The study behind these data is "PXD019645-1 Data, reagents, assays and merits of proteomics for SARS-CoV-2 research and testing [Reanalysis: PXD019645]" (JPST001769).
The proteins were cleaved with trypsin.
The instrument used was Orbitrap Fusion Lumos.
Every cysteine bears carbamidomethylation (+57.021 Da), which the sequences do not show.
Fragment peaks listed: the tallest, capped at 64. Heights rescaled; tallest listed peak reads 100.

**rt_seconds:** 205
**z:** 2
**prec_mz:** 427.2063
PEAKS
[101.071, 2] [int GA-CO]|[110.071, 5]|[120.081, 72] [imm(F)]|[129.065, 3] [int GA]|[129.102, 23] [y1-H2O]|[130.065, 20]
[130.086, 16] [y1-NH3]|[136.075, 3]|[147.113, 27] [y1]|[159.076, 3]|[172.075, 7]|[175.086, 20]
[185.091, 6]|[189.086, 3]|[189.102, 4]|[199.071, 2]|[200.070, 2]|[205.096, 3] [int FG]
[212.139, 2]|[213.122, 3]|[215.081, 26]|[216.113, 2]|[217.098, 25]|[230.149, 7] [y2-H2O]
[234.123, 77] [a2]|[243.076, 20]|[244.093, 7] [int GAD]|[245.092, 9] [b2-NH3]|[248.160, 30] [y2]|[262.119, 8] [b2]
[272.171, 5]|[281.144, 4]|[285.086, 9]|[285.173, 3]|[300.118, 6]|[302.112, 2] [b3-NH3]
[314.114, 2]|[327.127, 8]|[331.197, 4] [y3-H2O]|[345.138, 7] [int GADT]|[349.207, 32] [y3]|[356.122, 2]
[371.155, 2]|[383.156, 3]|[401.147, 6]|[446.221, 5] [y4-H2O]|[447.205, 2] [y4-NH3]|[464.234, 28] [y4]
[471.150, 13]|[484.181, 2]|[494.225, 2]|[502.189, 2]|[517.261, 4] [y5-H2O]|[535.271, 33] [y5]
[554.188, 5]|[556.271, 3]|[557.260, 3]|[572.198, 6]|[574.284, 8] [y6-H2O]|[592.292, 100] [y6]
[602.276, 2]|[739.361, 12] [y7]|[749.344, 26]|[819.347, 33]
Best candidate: NFGADTTK, 99%
PTMs: none
Precursor mass error: +0.4 ppm
Bonds covered: 7 of 7
Order taken from the database: none